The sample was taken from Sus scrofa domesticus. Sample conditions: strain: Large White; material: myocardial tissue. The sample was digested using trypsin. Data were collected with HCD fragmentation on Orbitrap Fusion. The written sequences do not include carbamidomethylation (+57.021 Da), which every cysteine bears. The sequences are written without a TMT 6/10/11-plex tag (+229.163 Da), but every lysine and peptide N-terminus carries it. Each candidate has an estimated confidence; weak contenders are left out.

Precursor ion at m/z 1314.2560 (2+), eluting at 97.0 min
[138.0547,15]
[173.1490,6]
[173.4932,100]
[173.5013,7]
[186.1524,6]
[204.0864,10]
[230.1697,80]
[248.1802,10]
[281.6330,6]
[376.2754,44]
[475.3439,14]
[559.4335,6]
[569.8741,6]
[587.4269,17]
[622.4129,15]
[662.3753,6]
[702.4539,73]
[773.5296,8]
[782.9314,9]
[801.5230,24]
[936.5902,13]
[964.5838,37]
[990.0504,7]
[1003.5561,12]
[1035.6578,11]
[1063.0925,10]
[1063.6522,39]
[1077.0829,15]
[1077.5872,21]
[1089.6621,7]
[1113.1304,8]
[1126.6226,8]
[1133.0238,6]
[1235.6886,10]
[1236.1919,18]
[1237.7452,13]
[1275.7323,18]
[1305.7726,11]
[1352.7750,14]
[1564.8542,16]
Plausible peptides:
1. KDVYVPDDKEEFVK (99%)
Mods: only the fixed ones | Elemental formula: C110[13C]16H199N21[15N]4O34 | Theoretical neutral mass: 2626.5029 Da | Share of listed intensity explained: 67% | Backbone bonds with an ion: 10 of 13 | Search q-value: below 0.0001
Fragment matches:
m/z 376.28: y1
m/z 475.34: y2
m/z 622.41: y3
m/z 1237.75: y6
m/z 1352.78: y7
m/z 1564.85: y9
m/z 782.93: y9(2+)
m/z 587.43: b1
m/z 702.45: b2
m/z 801.52: b3
m/z 964.58: b4
m/z 1063.65: b5
m/z 1275.73: b7
m/z 1003.56: b11(2+)
m/z 1077.08: b12(2+)
m/z 1126.62: b13(2+)
m/z 559.43: a1
m/z 773.53: a3
m/z 936.59: a4
m/z 1035.66: a5
m/z 230.17: tag ion
m/z 1077.59: b12(2+) M+1